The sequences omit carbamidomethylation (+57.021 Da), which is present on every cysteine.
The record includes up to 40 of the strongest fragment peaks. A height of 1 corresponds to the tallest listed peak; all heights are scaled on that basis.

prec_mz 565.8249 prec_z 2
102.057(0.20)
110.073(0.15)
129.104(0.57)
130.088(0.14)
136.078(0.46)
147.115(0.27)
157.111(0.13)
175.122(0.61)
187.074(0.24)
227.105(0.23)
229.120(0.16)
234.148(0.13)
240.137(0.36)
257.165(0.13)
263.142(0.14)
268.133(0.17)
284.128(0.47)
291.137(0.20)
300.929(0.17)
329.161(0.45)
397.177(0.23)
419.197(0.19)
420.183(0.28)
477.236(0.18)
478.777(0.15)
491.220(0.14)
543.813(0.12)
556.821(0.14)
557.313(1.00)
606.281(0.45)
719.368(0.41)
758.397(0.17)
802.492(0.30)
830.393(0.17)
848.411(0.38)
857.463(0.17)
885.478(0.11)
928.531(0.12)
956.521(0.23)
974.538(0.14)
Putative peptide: RGDITSQVVR (probable, 90%)
Modified residues: none; Monoisotopic mass: 1129.6204 Da; Mass error: +13.1 ppm; Intensity explained: 37%; Organism: Carnobacterium maltaromaticum; Observed mass: 1129.635 Da
What each peak is:
102.057(0.20) none
110.073(0.15) none
129.104(0.57) none
130.088(0.14) none
136.078(0.46) none
147.115(0.27) none
157.111(0.13) y1-H2O
175.122(0.61) y1
187.074(0.24) none
227.105(0.23) none
229.120(0.16) none
234.148(0.13) none
240.137(0.36) none
257.165(0.13) y2-NH3
263.142(0.14) b5-H2O(2+)
268.133(0.17) none
284.128(0.47) none
291.137(0.20) none
300.929(0.17) none
329.161(0.45) b3
397.177(0.23) none
419.197(0.19) none
420.183(0.28) none
477.236(0.18) none
478.777(0.15) b9(2+)
491.220(0.14) none
543.813(0.12) none
556.821(0.14) precursor-H2O(2+)
557.313(1.00) precursor-NH3(2+)
606.281(0.45) none
719.368(0.41) none
758.397(0.17) b7
802.492(0.30) y7
830.393(0.17) none
848.411(0.38) none
857.463(0.17) b8
885.478(0.11) none
928.531(0.12) a9
956.521(0.23) b9
974.538(0.14) y9

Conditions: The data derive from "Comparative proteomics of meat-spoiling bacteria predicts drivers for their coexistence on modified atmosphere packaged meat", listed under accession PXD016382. Experimental condition: material: bacterial cells; medium: meat simulation medium; time: exponential growth phase. Protease: trypsin. Fragmentation: HCD; instrument: Q Exactive HF-X.